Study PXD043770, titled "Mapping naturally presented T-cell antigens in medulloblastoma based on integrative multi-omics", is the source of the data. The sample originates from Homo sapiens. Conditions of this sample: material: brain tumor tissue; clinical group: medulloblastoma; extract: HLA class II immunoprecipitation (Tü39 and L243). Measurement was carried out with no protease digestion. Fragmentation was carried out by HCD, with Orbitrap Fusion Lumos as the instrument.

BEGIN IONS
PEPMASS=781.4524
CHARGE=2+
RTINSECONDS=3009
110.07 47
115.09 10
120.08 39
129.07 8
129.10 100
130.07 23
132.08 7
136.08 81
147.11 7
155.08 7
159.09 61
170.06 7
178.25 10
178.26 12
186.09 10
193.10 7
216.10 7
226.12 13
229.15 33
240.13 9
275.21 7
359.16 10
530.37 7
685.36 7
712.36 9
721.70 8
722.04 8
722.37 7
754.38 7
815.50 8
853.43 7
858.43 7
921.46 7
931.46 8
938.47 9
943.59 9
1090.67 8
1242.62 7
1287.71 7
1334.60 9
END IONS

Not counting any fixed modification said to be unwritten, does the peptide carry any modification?
None to report.

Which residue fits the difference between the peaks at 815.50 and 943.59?
A residue mass of 128.09, that of lysine (K), matches the observed gap of 128.09.

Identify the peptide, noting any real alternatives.
DKDLFKAVDAALKK - secure

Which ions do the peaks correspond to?
120.08  immonium F
129.10  y(1)-H2O
147.11  y(1)
226.12  b(2)-H2O
275.21  y(2)
359.16  b(3)
530.37  y(5)
815.50  y(8)
943.59  y(9)

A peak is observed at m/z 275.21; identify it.
Ion y(2) is the peak at m/z 275.21: the last 2 residues (KK), charge 1+.

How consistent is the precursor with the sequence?
Against the calculated m/z of 781.4510, the error is +1.7 ppm.